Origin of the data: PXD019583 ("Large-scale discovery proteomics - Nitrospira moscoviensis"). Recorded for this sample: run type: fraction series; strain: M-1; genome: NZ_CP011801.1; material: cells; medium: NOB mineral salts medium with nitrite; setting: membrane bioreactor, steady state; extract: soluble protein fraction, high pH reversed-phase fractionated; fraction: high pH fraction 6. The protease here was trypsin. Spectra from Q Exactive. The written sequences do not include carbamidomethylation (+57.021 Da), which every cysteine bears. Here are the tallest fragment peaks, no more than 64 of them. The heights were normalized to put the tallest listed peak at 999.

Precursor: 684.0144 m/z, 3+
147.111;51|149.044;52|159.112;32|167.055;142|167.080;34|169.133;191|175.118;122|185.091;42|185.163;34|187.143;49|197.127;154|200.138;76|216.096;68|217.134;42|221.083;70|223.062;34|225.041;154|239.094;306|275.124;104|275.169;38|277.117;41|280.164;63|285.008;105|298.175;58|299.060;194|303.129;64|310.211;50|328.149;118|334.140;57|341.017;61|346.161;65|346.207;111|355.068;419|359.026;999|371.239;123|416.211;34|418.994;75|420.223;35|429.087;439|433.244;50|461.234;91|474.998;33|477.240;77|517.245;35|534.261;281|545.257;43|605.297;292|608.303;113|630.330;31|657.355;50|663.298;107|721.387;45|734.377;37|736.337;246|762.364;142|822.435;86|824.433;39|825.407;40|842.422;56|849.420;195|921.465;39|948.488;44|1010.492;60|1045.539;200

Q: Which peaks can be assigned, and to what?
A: 175.118 [y1+], 477.240 [y5+], 534.261 [y6+], 605.297 [y7+], 736.337 [y8+], 849.420 [y9+], 948.488 [y10+], 1045.539 [y11+], 303.129 [b3+], 416.211 [b4+], 545.257 [b5+], 842.422 [b8+], 280.164 [PSL-H2O internal], 298.175 [PSL internal], 310.211 [PVI internal], 657.355 [PSLYPV internal]

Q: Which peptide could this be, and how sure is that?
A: {"TSNLEPSLYPVIMAGGSGTR": "99%"}
Apparently also in the isolation window: HHAPYGVFEGMTIFDAGAK [z=3] - 147.111 [y1+], 275.124 [b2+], 275.169 [y3+], 346.161 [b3+], 346.207 [y4+], 461.234 [y5+], 608.303 [y6+], 663.298 [b6+], 721.387 [y7+], 762.364 [b7+], 822.435 [y8+], 1010.492 [y10+]